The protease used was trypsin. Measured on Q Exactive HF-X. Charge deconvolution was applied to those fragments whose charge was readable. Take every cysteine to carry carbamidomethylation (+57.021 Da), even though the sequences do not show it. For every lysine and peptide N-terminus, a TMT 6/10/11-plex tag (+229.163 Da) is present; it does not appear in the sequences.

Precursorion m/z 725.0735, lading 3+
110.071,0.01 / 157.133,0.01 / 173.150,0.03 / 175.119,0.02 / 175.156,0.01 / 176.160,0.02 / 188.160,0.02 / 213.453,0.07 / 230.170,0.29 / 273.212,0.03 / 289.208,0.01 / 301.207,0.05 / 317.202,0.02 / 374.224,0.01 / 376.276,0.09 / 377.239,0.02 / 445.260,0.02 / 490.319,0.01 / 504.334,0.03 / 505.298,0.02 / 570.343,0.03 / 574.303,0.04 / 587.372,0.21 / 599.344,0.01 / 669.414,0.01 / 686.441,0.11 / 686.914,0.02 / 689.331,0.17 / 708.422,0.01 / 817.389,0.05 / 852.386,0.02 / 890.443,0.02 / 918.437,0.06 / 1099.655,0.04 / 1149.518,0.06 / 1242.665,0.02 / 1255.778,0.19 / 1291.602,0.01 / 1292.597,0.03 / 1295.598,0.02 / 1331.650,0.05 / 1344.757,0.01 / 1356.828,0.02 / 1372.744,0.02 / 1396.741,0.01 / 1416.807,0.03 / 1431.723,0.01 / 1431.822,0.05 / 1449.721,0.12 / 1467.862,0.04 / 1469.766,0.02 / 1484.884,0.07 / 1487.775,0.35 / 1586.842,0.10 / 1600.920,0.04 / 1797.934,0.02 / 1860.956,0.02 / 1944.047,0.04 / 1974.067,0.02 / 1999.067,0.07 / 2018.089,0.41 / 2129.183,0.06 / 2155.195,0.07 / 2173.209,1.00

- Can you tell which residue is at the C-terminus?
  Lysine (K).

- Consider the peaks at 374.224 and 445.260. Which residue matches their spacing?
  The peaks are 71.036 apart, matching alanine (A) with residue mass 71.037.

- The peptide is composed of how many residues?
  Residue count: 14.

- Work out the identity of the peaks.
  tag ion: 230.170
a1: 289.208
b1: 317.202
b2: 374.224
y1: 376.276
b3: 445.260
y2: 490.319
y3-NH3: 570.343
b4: 574.303
y3: 587.372
y4-NH3: 669.414
y4: 686.441
b5: 689.331
b6: 817.389
a7: 890.443
b7: 918.437
y7: 1255.778
a9: 1344.757
y8: 1356.828
b9: 1372.744
y9-NH3: 1467.862
b10-H2O: 1469.766
y9: 1484.884
b10: 1487.775
b11: 1586.842
b13: 1797.934
parent: 2173.209

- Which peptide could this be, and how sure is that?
  SGAEDQTPKDVPNK
Probability correct: 99%

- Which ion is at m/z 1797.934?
  The annotation at m/z 1797.934 is b13, which stands for the first 13 residues (SGAEDQTPKDVPN), charge 1+.

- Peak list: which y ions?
  y1, y2, y3, y4, y7, y8 and y9.

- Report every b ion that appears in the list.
  b1, b2, b3, b4, b5, b6, b7, b9, b10, b11 and b13.